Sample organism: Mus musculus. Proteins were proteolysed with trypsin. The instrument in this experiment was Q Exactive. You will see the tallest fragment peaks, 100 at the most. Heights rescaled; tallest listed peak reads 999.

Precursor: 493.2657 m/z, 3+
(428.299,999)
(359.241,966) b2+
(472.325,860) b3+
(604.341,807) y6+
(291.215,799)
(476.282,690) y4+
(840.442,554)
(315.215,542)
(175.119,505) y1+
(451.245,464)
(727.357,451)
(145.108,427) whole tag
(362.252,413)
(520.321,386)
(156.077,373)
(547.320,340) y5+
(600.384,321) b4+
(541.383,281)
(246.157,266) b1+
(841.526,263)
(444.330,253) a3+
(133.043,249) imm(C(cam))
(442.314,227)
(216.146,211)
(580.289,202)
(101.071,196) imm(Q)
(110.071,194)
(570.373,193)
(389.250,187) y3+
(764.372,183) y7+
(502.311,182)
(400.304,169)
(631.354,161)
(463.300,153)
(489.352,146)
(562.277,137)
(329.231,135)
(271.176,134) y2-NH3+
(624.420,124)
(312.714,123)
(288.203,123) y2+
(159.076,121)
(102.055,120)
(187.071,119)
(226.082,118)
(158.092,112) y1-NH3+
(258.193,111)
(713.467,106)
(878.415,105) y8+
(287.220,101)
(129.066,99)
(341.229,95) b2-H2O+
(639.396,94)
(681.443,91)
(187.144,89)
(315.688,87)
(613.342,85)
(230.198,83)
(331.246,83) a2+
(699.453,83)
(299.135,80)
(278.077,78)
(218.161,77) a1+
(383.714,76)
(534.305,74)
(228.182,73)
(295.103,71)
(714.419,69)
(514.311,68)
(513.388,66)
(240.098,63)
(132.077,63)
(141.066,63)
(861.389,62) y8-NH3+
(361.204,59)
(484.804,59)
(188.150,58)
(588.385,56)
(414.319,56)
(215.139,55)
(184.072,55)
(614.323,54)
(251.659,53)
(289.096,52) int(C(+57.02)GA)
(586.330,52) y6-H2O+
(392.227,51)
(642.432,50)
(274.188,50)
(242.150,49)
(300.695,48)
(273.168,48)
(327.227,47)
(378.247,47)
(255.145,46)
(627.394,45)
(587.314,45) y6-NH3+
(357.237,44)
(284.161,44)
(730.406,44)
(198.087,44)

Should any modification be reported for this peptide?
Yes, it has an iTRAQ 4-plex tag on the N-terminus and carbamidomethylation on C6.

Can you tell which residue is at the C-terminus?
Arginine (R)

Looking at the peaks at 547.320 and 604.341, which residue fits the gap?
Gap of 57.021 observed, consistent with residue mass 57.021 for glycine (G).

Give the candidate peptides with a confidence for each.
#1 (+144.10)-TLIQNC(+57.02)GASTIR (99%)

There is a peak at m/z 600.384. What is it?
The annotation at m/z 600.384 is b4+, which stands for the first 4 residues (TLIQ), charge 1+.

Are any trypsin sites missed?
Missed cleavages: none.